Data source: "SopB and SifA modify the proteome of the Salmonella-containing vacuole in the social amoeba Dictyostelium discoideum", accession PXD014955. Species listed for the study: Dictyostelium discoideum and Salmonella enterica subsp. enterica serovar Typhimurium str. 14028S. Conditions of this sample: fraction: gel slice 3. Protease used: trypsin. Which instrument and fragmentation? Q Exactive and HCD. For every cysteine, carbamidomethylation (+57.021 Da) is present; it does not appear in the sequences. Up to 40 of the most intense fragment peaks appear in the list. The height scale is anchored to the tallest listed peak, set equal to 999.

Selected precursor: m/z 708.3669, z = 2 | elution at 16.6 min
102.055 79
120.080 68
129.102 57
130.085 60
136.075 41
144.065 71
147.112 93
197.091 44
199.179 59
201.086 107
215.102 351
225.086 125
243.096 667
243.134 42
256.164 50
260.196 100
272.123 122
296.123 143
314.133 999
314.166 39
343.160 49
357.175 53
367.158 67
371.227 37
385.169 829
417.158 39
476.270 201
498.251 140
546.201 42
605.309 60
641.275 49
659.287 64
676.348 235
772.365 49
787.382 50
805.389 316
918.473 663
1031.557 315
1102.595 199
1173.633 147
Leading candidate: (+42.01)-AEAAIIEAESEIK (75%); anything else (25%)
Fragment ions: y1 = 147.112 | y2 = 260.196 | y4 = 476.270 | y5 = 605.309 | y6 = 676.348 | y7 = 805.389 | y8 = 918.473 | y9 = 1031.557 | y10 = 1102.595 | y11 = 1173.633 | b2 = 243.096 | b3 = 314.133 | b4 = 385.169 | b5 = 498.251 | y1-H2O = 129.102 | y1-NH3 = 130.085 | y3-H2O = 371.227 | y7-H2O = 787.382 | b2-H2O = 225.086 | b3-H2O = 296.123 | b4-H2O = 367.158 | a2 = 215.102 | a4 = 357.175 | EA internal = 201.086 | IE internal = 243.134 | AAI internal = 256.164 | EAA internal = 272.123 | EAES internal = 417.158 | imm. E = 102.055